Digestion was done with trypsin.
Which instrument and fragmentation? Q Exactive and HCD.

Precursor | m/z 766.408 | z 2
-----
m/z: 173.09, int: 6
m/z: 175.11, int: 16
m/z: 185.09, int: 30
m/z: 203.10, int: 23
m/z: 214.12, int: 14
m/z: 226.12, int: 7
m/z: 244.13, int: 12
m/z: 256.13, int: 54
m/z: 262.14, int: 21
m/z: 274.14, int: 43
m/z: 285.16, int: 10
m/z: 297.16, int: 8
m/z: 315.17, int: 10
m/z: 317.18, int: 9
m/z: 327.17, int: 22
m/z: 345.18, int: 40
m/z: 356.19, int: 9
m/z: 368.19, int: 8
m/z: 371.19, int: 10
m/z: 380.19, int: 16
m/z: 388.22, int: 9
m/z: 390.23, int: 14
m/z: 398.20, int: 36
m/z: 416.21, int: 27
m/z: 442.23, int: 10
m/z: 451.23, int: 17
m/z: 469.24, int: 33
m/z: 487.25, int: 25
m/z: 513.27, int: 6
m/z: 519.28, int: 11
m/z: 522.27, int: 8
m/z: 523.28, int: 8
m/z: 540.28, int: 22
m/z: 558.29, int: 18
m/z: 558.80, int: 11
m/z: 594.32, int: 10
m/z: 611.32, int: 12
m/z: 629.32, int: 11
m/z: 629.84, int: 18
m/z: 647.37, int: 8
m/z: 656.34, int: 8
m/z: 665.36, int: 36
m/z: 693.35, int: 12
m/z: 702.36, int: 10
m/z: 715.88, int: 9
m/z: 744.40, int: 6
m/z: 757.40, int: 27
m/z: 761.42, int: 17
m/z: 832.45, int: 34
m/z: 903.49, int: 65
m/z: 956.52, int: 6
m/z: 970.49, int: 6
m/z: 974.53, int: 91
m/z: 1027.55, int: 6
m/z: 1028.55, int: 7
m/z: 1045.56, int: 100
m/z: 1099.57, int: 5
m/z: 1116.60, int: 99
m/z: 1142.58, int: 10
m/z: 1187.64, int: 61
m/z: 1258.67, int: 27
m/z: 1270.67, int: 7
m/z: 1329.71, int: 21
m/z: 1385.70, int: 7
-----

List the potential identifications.
TTAAAAAAAANKEKDK 0.99

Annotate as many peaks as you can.
1045.56 -> y10 | 1116.60 -> y11 | 974.53 -> y9 | 903.49 -> y8 | 1187.64 -> y12 | 256.13 -> b3-H2O | 274.14 -> b3 | 345.18 -> b4 | 398.20 -> b5-H2O | 665.36 -> y14++ | 832.45 -> y7 | 469.24 -> b6-H2O | 185.09 -> b2-H2O | 416.21 -> b5 | 1258.67 -> y13 | 757.40 -> precursor-H2O++ | 487.25 -> b6 | 203.10 -> b2 | 540.28 -> b7-H2O | 327.17 -> b4-H2O | 262.14 -> y2 | 1329.71 -> y14 | 558.29 -> b7 | 629.84 -> y13++ | 761.42 -> y6 | 175.11 -> a2 | 390.23 -> y3 | 214.12 -> internal-AAA | 693.35 -> b15++ | 611.32 -> b8-H2O | 244.13 -> y2-H2O | 519.28 -> y4 | 558.80 -> y11++ | 629.32 -> b8 | 594.32 -> y12++ | 1142.58 -> b13 | 285.16 -> internal-AAAA | 315.17 -> internal-TAAA | 317.18 -> a4 | 388.22 -> a5 | 715.88 -> y15++ | 647.37 -> y5 | 523.28 -> y10++ | 1270.67 -> b14 | 1385.70 -> b15 | 1028.55 -> y10-H2O 13C | 1027.55 -> y10-H2O | 173.09 -> internal-TA | 956.52 -> y9-H2O | 1099.57 -> y11-NH3

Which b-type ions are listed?
b2, b3, b4, b5, b6, b7, b8, b13, b14 and b15.

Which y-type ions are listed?
y2, y3, y4, y5, y6, y7, y8, y9, y10, y11, y12, y13, y14 and y15.

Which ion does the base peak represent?
m/z 1045.56 is identified as y10, representing the last 10 residues (AAAANKEKDK), charge 1+.

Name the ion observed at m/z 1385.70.
The signal at m/z 1385.70 is annotated b15: the first 15 residues (TTAAAAAAAANKEKD), charge 1+.